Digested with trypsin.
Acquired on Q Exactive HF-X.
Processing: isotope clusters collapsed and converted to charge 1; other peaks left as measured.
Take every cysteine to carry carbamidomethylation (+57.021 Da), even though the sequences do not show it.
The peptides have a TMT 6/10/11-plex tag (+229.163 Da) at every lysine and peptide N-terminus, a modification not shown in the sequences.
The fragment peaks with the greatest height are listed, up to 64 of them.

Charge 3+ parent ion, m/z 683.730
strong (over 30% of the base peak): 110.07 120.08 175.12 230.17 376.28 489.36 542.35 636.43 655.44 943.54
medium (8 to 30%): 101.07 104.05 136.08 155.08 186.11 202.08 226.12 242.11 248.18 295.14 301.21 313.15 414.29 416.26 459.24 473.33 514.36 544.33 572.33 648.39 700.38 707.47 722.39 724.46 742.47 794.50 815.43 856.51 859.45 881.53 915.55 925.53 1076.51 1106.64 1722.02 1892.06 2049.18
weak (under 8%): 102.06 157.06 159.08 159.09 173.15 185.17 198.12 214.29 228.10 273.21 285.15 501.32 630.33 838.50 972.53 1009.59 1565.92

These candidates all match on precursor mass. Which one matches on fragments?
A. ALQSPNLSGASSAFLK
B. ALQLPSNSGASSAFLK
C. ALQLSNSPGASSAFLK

C, sequence ALQLSNSPGASSAFLK. Count the b and y ions that match: 10 for A, 11 for B and 15 for C.

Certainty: 99%
Fragment assignments: 230.17 is whole tag | 376.28 is y1 | 542.35 is b3 | 489.36 is y2 | 636.43 is y3 | 943.54 is b7 | 120.08 is imm(F) | 655.44 is b4 | 856.51 is b6 | 742.47 is b5 | 155.08 is PG internal | 414.29 is b2 | 226.12 is PGA internal | 707.47 is y4 | 2049.18 is parent | 794.50 is y5 | 301.21 is b1 | 881.53 is y6 | 925.53 is b7-H2O | 915.55 is a7 | 1106.64 is y9 | 724.46 is b5-H2O | 101.07 is imm(Q) | 313.15 is SPGA internal | 202.08 is SN internal | 514.36 is a3 | 242.11 is SPG internal | 838.50 is b6-H2O | 273.21 is a1 | 1009.59 is y8 | 159.08 is AS internal